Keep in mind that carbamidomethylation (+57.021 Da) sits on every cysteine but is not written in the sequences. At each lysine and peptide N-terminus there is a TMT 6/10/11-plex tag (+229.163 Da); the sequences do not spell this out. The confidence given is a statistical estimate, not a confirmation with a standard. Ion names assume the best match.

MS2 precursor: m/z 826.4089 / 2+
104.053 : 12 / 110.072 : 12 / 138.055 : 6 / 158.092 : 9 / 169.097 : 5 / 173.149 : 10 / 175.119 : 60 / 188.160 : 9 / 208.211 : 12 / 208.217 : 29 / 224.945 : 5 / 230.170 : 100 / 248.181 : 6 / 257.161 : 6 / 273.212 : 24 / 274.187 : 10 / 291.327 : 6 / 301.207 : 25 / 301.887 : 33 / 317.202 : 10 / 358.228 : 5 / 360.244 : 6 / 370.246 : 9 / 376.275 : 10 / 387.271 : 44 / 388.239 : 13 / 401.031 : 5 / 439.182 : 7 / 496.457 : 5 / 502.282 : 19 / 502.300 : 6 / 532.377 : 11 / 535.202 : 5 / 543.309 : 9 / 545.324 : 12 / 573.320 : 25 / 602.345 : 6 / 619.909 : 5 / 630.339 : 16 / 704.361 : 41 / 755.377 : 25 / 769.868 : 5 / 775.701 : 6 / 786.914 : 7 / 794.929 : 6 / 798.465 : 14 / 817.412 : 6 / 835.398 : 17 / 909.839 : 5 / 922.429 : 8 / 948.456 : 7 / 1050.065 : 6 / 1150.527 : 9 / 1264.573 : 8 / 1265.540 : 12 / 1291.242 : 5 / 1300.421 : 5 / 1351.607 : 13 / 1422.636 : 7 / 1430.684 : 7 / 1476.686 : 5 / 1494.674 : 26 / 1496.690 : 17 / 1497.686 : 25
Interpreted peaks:
175.119  y1
274.187  y2
387.271  y3
502.300  y4
817.412  y7
948.456  y8
1264.573  y11
1351.607  y12
301.207  b1
388.239  b2
502.282  b3
573.320  b4
704.361  b5
835.398  b6
922.429  b7
1150.527  b9
1265.540  b10
158.092  y1-NH3
257.161  y2-NH3
370.246  y3-NH3
273.212  a1
360.244  a2
545.324  a4
104.053  Imm-M
230.170  intact tag
Candidate: ASNAMMSNNDLVR (99%)
Mods: only the fixed ones; Formula: C63[13C]4H115N20[15N]O23S2; Calculated monoisotopic mass: 1650.8021 Da; Precursor error: +0.7 ppm; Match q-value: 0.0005; Protein: Tropomodulin-1 (Tmod1, P49813); Location: 328-340; Taxon: Mus musculus; Precursor neutral mass: 1650.803 Da

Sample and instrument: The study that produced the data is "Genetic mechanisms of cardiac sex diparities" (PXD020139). The sample under study is from Mus musculus. Sample details: material: heart; mixed conditions: sexes and strains or genotypes in one TMT set; fraction: 3. Protease for the digest: trypsin. How were the spectra acquired? On Q Exactive HF, using HCD.